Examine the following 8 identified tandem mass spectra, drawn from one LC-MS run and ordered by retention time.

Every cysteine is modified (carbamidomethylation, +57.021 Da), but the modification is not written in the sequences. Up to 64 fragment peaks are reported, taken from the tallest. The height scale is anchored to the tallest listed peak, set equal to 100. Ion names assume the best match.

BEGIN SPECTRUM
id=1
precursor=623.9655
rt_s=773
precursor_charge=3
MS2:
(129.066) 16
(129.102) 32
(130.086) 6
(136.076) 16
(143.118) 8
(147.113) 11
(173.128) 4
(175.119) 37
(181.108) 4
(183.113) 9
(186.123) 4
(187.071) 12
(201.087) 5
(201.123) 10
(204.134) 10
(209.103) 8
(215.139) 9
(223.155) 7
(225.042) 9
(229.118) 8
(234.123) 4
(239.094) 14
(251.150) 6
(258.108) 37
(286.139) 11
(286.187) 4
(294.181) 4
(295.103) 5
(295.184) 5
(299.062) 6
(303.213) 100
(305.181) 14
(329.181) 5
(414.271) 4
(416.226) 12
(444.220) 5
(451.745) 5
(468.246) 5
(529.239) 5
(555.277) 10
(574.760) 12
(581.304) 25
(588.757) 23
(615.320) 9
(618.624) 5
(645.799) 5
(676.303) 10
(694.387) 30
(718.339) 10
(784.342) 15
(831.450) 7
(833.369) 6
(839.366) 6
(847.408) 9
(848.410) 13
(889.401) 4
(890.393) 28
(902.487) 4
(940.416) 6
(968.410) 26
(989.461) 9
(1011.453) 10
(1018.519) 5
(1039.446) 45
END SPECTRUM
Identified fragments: 175.119: y1 +R | 303.213: y2 +K | 581.304: y4 +YD | 694.387: y5 +I | 831.450: y6 +H | 416.226: y6²⁺ | 902.487: y7 +A | 451.745: y7²⁺ | 676.303: b5 | 839.366: b6 +Y | 968.410: b7 +E | 1039.446: b8 +A | 588.757: b9²⁺ +H | 784.342: b12²⁺ +IYD | 286.187: y2-NH3 | 234.123: a2 | 940.416: a7 | 1011.453: a8 | 181.108: internal AH-CO | 201.087: internal EA | 209.103: internal AH | 223.155: internal HI-CO | 251.150: internal HI | 529.239: internal HIYD | 136.076: imm(Y)
Match: NFREEYEAHIYDKR
Confidence: near certain, 99%
Precursor mass error: -3.1 ppm; Matched intensity: 52%; Taxon: Acetivibrio thermocellus
Probably mixed in: AGEVGNYSYTGK (2+, m/z 623.29): 129.066: b2 | 147.113: y1 | 204.134: y2 | 258.108: b3 | 305.181: y3 | 468.246: y4 | 555.277: y5 | 718.339: y6 | 889.401: y8

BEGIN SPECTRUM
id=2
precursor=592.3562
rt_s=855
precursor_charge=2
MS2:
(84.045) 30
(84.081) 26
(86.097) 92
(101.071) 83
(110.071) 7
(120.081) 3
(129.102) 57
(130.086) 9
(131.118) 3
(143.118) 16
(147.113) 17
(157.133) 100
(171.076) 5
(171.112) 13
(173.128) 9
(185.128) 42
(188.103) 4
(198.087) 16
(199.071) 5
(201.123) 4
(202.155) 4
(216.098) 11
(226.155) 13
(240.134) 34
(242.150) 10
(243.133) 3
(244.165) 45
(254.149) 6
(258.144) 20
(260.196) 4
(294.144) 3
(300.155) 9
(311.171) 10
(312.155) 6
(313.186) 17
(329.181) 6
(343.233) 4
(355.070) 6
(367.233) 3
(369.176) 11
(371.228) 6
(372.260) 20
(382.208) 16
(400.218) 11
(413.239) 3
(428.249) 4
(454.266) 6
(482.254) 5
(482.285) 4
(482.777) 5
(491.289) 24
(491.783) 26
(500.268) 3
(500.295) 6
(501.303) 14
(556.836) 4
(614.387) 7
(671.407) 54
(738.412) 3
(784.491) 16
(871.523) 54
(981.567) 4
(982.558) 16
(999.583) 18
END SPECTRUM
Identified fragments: 147.113: y1 +K | 244.165: y2 +P | 372.260: y3 +K | 501.303: y4 +E | 614.387: y5 +I | 671.407: y6 +G | 784.491: y7 +L | 871.523: y8 +S | 999.583: y9 +Q | 500.295: y9²⁺ | 556.836: y10²⁺ +L | 185.128: b2 +AL | 313.186: b3 +Q | 400.218: b4 +S | 129.102: y1-H2O | 130.086: y1-NH3 | 226.155: y2-H2O | 981.567: y9-H2O | 982.558: y9-NH3 | 491.289: y9-H2O²⁺ | 491.783: y9-NH3²⁺ | 382.208: b4-H2O | 157.133: a2 | 143.118: internal LG-CO | 171.112: internal LG | 173.128: internal SL-CO | 188.103: internal QS-CO | 198.087: internal QS-H2O | 201.123: internal SL | 216.098: internal QS | 240.134: internal EK-H2O | 242.150: internal LQ | 243.133: internal IE | 258.144: internal EK | 300.155: internal GIE | 311.171: internal LQS-H2O | 329.181: internal LQS | 371.228: internal IEK | 413.239: internal LGIE | 428.249: internal GIEK | 84.045: imm(E-H2O) | 84.081: imm(K-NH3) | 86.097: imm(L/I) | 101.071: imm(Q)
Match: ALQSLGIEKPK
Confidence: near certain, 99%
Precursor mass error: +0.5 ppm; Matched intensity: 91%; Taxon: Coprothermobacter proteolyticus

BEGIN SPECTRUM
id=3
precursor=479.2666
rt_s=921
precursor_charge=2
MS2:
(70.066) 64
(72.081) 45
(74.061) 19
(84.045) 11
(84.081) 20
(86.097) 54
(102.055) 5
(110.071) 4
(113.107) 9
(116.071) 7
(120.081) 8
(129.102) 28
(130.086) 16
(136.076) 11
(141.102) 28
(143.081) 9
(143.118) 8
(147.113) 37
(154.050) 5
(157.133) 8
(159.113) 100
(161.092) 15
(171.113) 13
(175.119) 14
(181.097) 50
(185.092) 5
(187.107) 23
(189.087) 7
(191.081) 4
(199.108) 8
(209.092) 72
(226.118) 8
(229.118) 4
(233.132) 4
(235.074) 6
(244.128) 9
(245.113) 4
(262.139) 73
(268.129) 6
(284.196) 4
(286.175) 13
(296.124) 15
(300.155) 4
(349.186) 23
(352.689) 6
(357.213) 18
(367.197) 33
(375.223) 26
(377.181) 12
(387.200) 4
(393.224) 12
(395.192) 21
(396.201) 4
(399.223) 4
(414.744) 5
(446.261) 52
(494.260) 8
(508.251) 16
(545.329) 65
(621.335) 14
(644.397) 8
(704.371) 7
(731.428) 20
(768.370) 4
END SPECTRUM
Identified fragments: 147.113: y1 +K | 262.139: y2 +D | 375.223: y3 +I | 446.261: y4 +A | 545.329: y5 +V | 644.397: y6 +V | 731.428: y7 +S | 414.744: y8²⁺ +P | 129.102: y1-H2O | 130.086: y1-NH3 | 244.128: y2-H2O | 245.113: y2-NH3 | 357.213: y3-H2O | 209.092: b2-H2O | 296.124: b3-H2O | 395.192: b4-H2O | 494.260: b5-H2O | 102.055: a1 | 199.108: a2 | 143.118: internal VA-CO | 159.113: internal SV-CO | 171.113: internal VA | 185.092: internal PS | 187.107: internal SV | 229.118: internal ID | 284.196: internal VAI | 286.175: internal SVV | 300.155: internal AID | 399.223: internal VAID | 70.066: imm(P) | 72.081: imm(V) | 84.045: imm(E-H2O) | 84.081: imm(K-NH3) | 86.097: imm(L/I)
Match: EPSVVAIDK
Confidence: near certain, 99%
Precursor mass error: +0.8 ppm; Matched intensity: 71%

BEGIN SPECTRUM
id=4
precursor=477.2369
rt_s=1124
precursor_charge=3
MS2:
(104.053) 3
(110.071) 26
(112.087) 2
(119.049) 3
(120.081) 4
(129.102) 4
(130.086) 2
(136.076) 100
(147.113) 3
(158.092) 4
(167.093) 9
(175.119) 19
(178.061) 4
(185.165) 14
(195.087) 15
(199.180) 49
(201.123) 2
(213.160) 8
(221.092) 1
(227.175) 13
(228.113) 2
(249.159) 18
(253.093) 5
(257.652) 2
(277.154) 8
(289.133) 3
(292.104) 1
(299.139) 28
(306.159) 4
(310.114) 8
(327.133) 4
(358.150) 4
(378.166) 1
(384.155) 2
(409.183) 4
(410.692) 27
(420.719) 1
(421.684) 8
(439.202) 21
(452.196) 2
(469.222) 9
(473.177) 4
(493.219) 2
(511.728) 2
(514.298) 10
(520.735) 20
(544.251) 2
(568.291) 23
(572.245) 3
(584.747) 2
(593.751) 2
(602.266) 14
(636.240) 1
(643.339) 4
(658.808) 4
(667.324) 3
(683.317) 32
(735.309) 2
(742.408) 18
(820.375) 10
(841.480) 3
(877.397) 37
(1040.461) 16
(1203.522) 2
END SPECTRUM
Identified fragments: 175.119: y1 +R | 306.159: y2 +M | 469.222: y3 +Y | 568.291: y4 +V | 683.317: y5 +D | 820.375: y6 +H | 410.692: y6²⁺ | 877.397: y7 +G | 439.202: y7²⁺ | 1040.461: y8 +Y | 520.735: y8²⁺ | 1203.522: y9 +Y | 602.266: y9²⁺ | 658.808: y10²⁺ +L | 227.175: b2 +IL | 158.092: y1-NH3 | 289.133: y2-NH3 | 452.196: y3-NH3 | 511.728: y8-H2O²⁺ | 593.751: y9-NH3²⁺ | 199.180: a2 | 167.093: internal GH-CO | 195.087: internal GH | 221.092: internal YG | 249.159: internal LY-CO | 253.093: internal HD | 277.154: internal LY | 299.139: internal YY-CO | 310.114: internal GHD | 327.133: internal YY | 358.150: internal YGH | 378.166: internal DVY | 384.155: internal YYG | 409.183: internal GHDV | 473.177: internal YGHD | 104.053: imm(M) | 110.071: imm(H) | 112.087: imm(R-NH3) | 136.076: imm(Y)
Match: ILYYGHDVYMR
Confidence: near certain, 99%
Precursor mass error: +2.0 ppm; Matched intensity: 84%; Taxon: Acetivibrio thermocellus
Probably mixed in: IVVEPLER (2+, m/z 477.78): 213.160: b2 | 514.298: y4 | 643.339: y5 | 742.408: y6 | 841.480: y7

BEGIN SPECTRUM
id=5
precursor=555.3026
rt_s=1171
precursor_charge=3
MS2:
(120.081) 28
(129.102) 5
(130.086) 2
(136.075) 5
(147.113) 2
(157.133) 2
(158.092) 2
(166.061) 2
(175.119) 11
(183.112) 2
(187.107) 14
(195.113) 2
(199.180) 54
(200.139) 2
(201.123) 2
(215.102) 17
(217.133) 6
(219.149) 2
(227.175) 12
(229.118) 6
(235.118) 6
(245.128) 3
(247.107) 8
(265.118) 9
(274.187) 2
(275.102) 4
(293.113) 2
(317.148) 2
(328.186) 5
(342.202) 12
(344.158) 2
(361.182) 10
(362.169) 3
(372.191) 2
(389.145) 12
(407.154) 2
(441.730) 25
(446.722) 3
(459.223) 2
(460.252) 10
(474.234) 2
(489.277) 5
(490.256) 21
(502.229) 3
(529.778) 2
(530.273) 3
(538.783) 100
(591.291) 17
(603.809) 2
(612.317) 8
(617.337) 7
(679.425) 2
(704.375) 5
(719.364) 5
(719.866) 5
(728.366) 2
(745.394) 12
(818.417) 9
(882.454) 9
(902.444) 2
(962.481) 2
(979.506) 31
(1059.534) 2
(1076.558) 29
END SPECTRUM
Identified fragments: 175.119: y1 +R | 274.187: y2 +V | 489.277: y4 +SQ | 617.337: y5 +Q | 745.394: y6 +Q | 882.454: y7 +H | 441.730: y7²⁺ | 979.506: y8 +P | 490.256: y8²⁺ | 1076.558: y9 +P | 538.783: y9²⁺ | 612.317: y10²⁺ +F | 719.364: y12²⁺ +DV | 227.175: b2 +II | 342.202: b3 +D | 460.252: b8²⁺ | 158.092: y1-NH3 | 728.366: y6-NH3 | 962.481: y8-NH3 | 1059.534: y9-NH3 | 529.778: y9-H2O²⁺ | 530.273: y9-NH3²⁺ | 603.809: y10-NH3²⁺ | 199.180: a2 | 187.107: internal DV-CO | 195.113: internal PP | 201.123: internal ID-CO | 215.102: internal DV | 217.133: internal FP-CO | 229.118: internal ID | 235.118: internal PH | 245.128: internal FP | 328.186: internal IDV | 344.158: internal QQS | 362.169: internal DVF | 459.223: internal DVFP | 120.081: imm(F) | 719.866: y12²⁺ 13C
Match: IIDVFPPHQQSQVR
Confidence: near certain, 99%
Precursor mass error: +1.1 ppm; Matched intensity: 80%; Taxon: Acetivibrio thermocellus

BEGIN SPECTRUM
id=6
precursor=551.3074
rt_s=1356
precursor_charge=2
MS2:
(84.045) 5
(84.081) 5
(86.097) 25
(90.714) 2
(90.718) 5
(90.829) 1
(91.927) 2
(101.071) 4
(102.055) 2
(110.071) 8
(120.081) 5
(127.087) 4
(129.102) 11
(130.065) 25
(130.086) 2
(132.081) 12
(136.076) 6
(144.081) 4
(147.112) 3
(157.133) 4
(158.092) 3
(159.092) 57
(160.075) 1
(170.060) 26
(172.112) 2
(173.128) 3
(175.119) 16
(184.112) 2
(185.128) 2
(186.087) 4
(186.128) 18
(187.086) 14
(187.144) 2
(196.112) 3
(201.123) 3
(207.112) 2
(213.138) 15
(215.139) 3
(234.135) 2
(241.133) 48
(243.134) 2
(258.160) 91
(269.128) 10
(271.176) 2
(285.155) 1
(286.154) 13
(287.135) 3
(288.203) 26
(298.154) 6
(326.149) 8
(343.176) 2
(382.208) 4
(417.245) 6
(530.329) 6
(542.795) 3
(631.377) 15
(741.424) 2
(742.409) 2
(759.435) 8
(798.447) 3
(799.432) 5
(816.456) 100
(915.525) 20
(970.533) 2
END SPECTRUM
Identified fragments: 175.119: y1 +R | 288.203: y2 +I | 417.245: y3 +E | 530.329: y4 +I | 631.377: y5 +T | 759.435: y6 +Q | 816.456: y7 +G | 915.525: y8 +V | 286.154: b2 +WV | 343.176: b3 +G | 158.092: y1-NH3 | 271.176: y2-NH3 | 741.424: y6-H2O | 742.409: y6-NH3 | 798.447: y7-H2O | 799.432: y7-NH3 | 258.160: a2 | 542.795: prec-NH3²⁺ | 186.087: internal GQ | 187.144: internal TI-CO | 215.139: internal TI | 243.134: internal IE | 285.155: internal VGQ | 287.135: internal GQT | 84.045: imm(E-H2O) | 86.097: imm(L/I) | 101.071: imm(Q) | 102.055: imm(E) | 159.092: imm(W)
Match: WVGQTIEIR
Confidence: near certain, 99%
Precursor mass error: +2.2 ppm; Matched intensity: 61%; Taxon: Coprothermobacter proteolyticus

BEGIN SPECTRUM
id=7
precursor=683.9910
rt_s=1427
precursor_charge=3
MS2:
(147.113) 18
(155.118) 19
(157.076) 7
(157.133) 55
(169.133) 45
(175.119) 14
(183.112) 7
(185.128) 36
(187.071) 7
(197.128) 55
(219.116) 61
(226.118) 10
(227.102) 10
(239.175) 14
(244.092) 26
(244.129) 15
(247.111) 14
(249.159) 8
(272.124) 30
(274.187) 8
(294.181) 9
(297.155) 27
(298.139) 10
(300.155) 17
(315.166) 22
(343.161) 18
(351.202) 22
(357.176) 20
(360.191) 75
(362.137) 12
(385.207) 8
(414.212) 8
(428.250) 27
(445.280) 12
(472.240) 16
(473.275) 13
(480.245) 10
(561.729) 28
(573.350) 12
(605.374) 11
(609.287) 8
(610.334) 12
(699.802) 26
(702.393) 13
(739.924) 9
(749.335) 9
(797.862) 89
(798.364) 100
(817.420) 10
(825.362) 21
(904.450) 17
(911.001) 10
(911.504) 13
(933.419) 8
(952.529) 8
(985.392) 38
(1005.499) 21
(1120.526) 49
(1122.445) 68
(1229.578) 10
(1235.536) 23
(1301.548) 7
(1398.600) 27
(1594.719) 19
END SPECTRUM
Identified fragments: 147.113: y1 +K | 294.181: y2 +F | 351.202: y3 +G | 480.245: y4 +E | 609.287: y5 +E | 825.362: y7 +SE | 985.392: y8 +C | 1122.445: y9 +H | 561.729: y9²⁺ | 1235.536: y10 +I | 1398.600: y11 +Y | 699.802: y11²⁺ | 749.335: y12²⁺ +V | 1594.719: y13 +P | 797.862: y13²⁺ | 933.419: y16²⁺ +DGV | 185.128: b2 +LA | 300.155: b3 +D | 357.176: b4 +G | 157.133: a2 | 244.092: internal ADG | 272.124: internal DGV | 343.161: internal ADGV | 360.191: internal PVY | 414.212: internal YIH | 473.275: internal PVYI | 610.334: internal PVYIH | 798.364: y13²⁺ 13C
Match: LADGVPVYIHCSEEEGFK
Confidence: near certain, 99%
Precursor mass error: -0.1 ppm; Matched intensity: 57%; Taxon: Acetivibrio thermocellus

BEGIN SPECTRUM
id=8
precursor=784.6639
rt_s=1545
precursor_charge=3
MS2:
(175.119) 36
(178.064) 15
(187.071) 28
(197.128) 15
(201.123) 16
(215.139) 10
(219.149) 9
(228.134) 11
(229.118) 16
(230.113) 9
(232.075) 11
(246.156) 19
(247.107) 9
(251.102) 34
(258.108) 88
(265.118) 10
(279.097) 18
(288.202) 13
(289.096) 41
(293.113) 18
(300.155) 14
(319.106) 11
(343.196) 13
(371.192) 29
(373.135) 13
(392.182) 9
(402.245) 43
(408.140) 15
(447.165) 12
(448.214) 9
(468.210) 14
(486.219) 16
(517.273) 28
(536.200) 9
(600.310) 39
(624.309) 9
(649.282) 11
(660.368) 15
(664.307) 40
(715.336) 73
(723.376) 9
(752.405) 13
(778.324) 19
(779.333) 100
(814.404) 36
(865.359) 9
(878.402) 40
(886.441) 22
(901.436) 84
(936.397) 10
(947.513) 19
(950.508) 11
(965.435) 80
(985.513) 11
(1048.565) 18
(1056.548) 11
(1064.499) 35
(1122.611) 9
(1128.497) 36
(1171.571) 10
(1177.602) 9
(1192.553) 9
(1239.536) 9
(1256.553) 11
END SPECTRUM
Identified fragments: 175.119: y1 +R | 288.202: y2 +L | 402.245: y3 +N | 517.273: y4 +D | 664.307: y5 +M(+15.99) | 779.333: y6 +D | 878.402: y7 +V | 965.435: y8 +S | 1128.497: y9 +Y | 1256.553: y10 +Q | 258.108: b3 +AGE | 371.192: b4 +I | 486.219: b5 +D | 649.282: b6 +Y | 778.324: b7 +E | 865.359: b8 +S | 936.397: b9 +A | 600.310: y5-CH4SO | 715.336: y6-CH4SO | 814.404: y7-CH4SO | 901.436: y8-CH4SO | 1064.499: y9-CH4SO | 1192.553: y10-CH4SO | 1239.536: y10-NH3 | 468.210: b5-H2O | 230.113: a3 | 343.196: a4 | 187.071: internal GE | 201.123: internal ID-CO | 228.134: internal NL | 229.118: internal ID | 232.075: internal AC | 251.102: internal YS | 265.118: internal YE-CO | 279.097: internal DY | 289.096: internal CQ | 293.113: internal YE | 300.155: internal GEI | 319.106: internal SAC | 392.182: internal IDY | 408.140: internal DYE | 447.165: internal SACQ
Match: AGEIDYESACQYSVDM(+15.99)DNLR
Confidence: near certain, 99%
Precursor mass error: +0.7 ppm; Matched intensity: 81%; Taxon: Acetivibrio thermocellus

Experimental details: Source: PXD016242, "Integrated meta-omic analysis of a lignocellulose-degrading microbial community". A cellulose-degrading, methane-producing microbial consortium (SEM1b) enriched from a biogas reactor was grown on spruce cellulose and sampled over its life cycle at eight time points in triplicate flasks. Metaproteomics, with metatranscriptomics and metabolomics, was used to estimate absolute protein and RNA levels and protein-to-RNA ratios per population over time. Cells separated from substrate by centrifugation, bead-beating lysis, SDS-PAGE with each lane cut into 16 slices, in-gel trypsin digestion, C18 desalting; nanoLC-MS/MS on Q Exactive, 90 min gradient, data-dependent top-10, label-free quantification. The sample: organism: SEM1b microbial consortium (Ruminiclostridium thermocellum, Coprothermobacter proteolyticus, Methanothermobacter thermautotrophicus and others); material: cells from culture; medium: spruce cellulose medium; time: 13 h. Protease: trypsin. Peptides were fragmented with HCD and the spectra were recorded on Q Exactive.